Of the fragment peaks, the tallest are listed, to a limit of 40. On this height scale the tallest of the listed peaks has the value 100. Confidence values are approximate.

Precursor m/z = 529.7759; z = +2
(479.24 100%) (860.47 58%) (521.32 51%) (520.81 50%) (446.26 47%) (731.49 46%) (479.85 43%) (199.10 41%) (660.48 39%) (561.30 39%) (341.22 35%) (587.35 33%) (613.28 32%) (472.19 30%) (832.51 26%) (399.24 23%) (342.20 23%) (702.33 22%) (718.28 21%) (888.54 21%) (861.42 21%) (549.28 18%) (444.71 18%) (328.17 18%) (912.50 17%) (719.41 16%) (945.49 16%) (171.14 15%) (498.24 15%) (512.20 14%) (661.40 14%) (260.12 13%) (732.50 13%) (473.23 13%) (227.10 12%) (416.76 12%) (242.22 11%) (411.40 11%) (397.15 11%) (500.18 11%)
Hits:
#1 TPEAVDWLK 0.99
Modified residues: none; Formula: C49H75N11O15; Precursor mass error: -6.8 ppm; Matched intensity: 57%; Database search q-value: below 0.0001; Organism: Prymnesium parvum; Precursor neutral mass: 1057.537 Da; Order not shown by the fragments: none
Fragment ions:
(479.24 100%)(y8^2+) (860.47 58%)(y7) (521.32 51%)(?) (520.81 50%)(prec-18^2+) (446.26 47%)(y3) (731.49 46%)(y6) (479.85 43%)(?) (199.10 41%)(b2) (660.48 39%)(y5) (561.30 39%)(y4) (341.22 35%)(?) (587.35 33%)(?) (613.28 32%)(b6) (472.19 30%)(?) (832.51 26%)(?) (399.24 23%)(b4) (342.20 23%)(?) (702.33 22%)(?) (718.28 21%)(?) (888.54 21%)(?) (861.42 21%)(y7 M+1) (549.28 18%)(?) (444.71 18%)(?) (328.17 18%)(b3) (912.50 17%)(b8) (719.41 16%)(?) (945.49 16%)(?) (171.14 15%)(a2) (498.24 15%)(b5) (512.20 14%)(?) (661.40 14%)(y5 M+1) (260.12 13%)(y2) (732.50 13%)(y6 M+1) (473.23 13%)(?) (227.10 12%)(?) (416.76 12%)(?) (242.22 11%)(y2-18) (411.40 11%)(?) (397.15 11%)(?) (500.18 11%)(?)

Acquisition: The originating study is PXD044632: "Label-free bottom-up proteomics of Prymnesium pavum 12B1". Derived from Prymnesium parvum. Conditions of this sample: strain: 12B1; material: lyophilized cell pellet; extract: tryptic peptides (urea/SDS lysate). Digestion enzyme: trypsin. Recorded with CID fragmentation (instrument: Orbitrap Fusion). The fragment scans are low resolution (about ±0.5 m/z).